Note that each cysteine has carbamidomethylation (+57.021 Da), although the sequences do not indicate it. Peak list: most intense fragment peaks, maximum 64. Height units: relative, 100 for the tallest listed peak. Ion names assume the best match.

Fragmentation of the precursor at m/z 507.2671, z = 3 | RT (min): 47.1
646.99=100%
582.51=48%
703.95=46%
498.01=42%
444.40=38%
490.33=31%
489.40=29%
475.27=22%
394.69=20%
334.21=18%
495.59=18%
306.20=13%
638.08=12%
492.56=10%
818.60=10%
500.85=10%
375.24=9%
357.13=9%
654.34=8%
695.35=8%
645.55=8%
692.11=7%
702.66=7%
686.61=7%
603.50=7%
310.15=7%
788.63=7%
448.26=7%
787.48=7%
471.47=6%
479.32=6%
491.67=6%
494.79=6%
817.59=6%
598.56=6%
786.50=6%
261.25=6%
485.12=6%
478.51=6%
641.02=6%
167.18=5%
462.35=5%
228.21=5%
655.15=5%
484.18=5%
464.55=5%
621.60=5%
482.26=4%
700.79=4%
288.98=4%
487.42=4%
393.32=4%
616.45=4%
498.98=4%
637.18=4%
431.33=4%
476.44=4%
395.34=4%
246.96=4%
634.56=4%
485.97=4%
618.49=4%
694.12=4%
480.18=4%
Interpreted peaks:
* 489.40 = y4
* 603.50 = y5 +N
* 788.63 = y7 +GQ
* 394.69 = y7^2+
* 444.40 = y8^2+ +V
* 500.85 = y9^2+ +I
* 582.51 = y10^2+ +Y
* 646.99 = y11^2+ +E
* 703.95 = y12^2+ +N
* 228.21 = b2 +LN
* 357.13 = b3 +E
* 638.08 = y11-H2O^2+
Proposed peptide: LNEYIVGQNDAKR, 99%
Molecular formula: C65H106N20O22
Precursor error: +0.3 ppm
Backbone bonds with an ion: 8 of 12
Observed mass: 1518.779 Da

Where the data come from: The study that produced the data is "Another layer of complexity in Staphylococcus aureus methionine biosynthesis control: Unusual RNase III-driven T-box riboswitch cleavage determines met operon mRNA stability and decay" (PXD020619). Source organism: Staphylococcus aureus subsp. aureus str. Newman. The protein sample was treated with trypsin for digestion. Peptides were fragmented with CID. Low-resolution MS/MS; allow 0.5 m/z on fragment masses.